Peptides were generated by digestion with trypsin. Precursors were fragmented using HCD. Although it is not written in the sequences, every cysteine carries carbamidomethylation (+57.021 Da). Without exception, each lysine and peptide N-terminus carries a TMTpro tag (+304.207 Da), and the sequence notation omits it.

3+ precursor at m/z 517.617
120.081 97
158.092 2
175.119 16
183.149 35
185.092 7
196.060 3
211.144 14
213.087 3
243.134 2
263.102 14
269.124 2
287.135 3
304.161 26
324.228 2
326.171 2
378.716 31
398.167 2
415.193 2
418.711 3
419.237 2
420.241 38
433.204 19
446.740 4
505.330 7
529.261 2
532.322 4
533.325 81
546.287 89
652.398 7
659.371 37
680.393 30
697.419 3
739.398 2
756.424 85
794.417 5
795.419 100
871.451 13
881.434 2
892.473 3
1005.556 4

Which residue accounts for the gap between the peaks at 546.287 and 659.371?
Difference 113.084, in line with leucine or isoleucine (L/I) (residue mass 113.084).

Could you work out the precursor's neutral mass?
The expression (m/z − 1.00728) × 3 evaluates to 1549.829 Da.

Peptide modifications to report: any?
No, nothing to report.

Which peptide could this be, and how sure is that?
DLFDPIIEER - 99%

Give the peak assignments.
120.08 [imm(F)], 158.09 [y1-NH3], 175.12 [y1], 183.15 [int. PI-CO], 185.09 [int. DP-CO], 211.14 [int. PI], 213.09 [int. DP], 243.13 [int. IE], 263.10 [int. FD], 287.14 [y2-NH3], 304.16 [y2], 324.23 [int. PII], 326.17 [int. DPI], 378.72 [y6^2+], 415.19 [y3-H2O], 420.24 [b1], 433.20 [y3], 505.33 [a2], 529.26 [y4-NH3], 533.33 [b2], 546.29 [y4], 652.40 [a3], 659.37 [y5], 680.39 [b3], 739.40 [y6-NH3], 756.42 [y6], 795.42 [b4], 871.45 [y7], 892.47 [b5], 1005.56 [b6]

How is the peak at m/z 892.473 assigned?
The peak at m/z 892.473 is assigned to b5, which represents the first 5 residues (DLFDP), charge 1+.

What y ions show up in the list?
y1, y2, y3, y4, y5, y6 and y7.

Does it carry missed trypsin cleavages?
The peptide contains none.

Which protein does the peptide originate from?
Creatine kinase B-type (Ckb, Q04447), residues 87 to 96.